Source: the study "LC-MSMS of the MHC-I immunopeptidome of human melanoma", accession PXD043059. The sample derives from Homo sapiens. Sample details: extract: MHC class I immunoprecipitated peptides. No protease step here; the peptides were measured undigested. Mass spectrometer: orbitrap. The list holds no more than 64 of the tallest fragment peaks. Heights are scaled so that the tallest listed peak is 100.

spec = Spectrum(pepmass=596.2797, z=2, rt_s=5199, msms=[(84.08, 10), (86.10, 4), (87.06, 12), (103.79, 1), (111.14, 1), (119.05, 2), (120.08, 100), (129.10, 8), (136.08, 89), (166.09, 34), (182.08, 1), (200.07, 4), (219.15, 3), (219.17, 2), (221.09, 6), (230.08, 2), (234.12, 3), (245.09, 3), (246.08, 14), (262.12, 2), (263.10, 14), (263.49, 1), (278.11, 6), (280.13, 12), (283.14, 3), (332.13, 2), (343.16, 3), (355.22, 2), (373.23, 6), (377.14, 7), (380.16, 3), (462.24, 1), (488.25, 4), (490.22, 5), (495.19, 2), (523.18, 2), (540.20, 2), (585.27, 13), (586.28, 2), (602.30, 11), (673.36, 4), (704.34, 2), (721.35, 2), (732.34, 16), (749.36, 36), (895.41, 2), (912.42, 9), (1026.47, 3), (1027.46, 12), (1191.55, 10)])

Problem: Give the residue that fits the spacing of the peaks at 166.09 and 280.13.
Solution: The spacing of 114.04 matches asparagine (N), whose residue mass is 114.04.

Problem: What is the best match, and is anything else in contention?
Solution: KMLDNFYNF
Estimated probability: 99%

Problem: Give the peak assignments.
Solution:
| m/z | ion |
|---|---|
| 166.09 | y1 |
| 280.13 | y2 |
| 373.23 | b3 |
| 488.25 | b4 |
| 602.30 | b5 |
| 749.36 | b6 |
| 912.42 | b7 |
| 1026.47 | b8 |
| 262.12 | y2-H2O |
| 263.10 | y2-NH3 |
| 355.22 | b3-H2O |
| 585.27 | b5-NH3 |
| 732.34 | b6-NH3 |
| 1191.55 | precursor |
| 230.08 | internal DN |
| 278.11 | internal YN |
| 343.16 | internal LDN |
| 377.14 | internal DNF |
| 84.08 | K-NH3 immonium |
| 86.10 | L/I immonium |
| 87.06 | N immonium |
| 120.08 | F immonium |
| 136.08 | Y immonium |

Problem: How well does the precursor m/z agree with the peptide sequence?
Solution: The error is +1.5 ppm relative to the theoretical m/z of 596.2788.

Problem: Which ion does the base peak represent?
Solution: It is F immonium at m/z 120.08: the immonium ion of phenylalanine.

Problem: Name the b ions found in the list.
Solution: b3, b4, b5, b6, b7 and b8.

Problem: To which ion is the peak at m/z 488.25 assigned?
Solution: The peak at m/z 488.25 is b4: the first 4 residues (KMLD), charge 1+.